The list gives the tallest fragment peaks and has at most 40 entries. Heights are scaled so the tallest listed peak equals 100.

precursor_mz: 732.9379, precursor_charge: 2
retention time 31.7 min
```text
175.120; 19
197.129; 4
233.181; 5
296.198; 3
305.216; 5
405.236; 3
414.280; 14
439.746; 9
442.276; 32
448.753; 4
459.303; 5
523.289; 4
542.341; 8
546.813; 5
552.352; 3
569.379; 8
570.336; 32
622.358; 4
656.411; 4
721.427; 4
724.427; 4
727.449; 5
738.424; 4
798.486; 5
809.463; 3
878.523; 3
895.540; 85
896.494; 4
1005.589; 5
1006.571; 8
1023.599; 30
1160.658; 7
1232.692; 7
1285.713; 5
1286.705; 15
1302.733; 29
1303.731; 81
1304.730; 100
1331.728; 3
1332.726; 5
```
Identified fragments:
- 175.120: y1
- 569.379: y5
- 656.411: y6
- 727.449: y7
- 798.486: y8
- 895.540: y9
- 1023.599: y10
- 442.276: b1
- 570.336: b2
- 738.424: b4
- 809.463: b5
- 405.236: b5^2
- 896.494: b6
- 448.753: b6^2
- 546.813: b8^2
- 552.352: y5-17
- 1005.589: y10-18
- 1006.571: y10-17
- 439.746: b6-18^2
- 414.280: a1
- 542.341: a2
- 724.427: precursor-17^2
- 197.129: internal PV
- 296.198: internal PVV
- 523.289: internal PAASPV
- 305.216: tag ion
Assignment: [+304.2071]-HQPAASPVVVR
How sure: high
Modified residues: a TMTpro tag on the N-terminus
Theoretical neutral mass: 1463.8533 Da
Precursor mass error: +5.4 ppm
Backbone bonds with an ion: 8 of 10
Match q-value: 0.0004
Protein: Myelin-associated oligodendrocyte basic protein (Mobp, Q9D2P8)
Species: Mus musculus

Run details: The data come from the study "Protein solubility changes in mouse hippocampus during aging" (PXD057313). Sample origin: Mus musculus. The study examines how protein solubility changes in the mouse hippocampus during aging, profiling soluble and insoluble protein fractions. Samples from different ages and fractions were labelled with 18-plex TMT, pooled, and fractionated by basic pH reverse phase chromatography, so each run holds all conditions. The sample was digested using trypsin. Mass spectrometer: Orbitrap Exploris 480. Fragmentation method: HCD.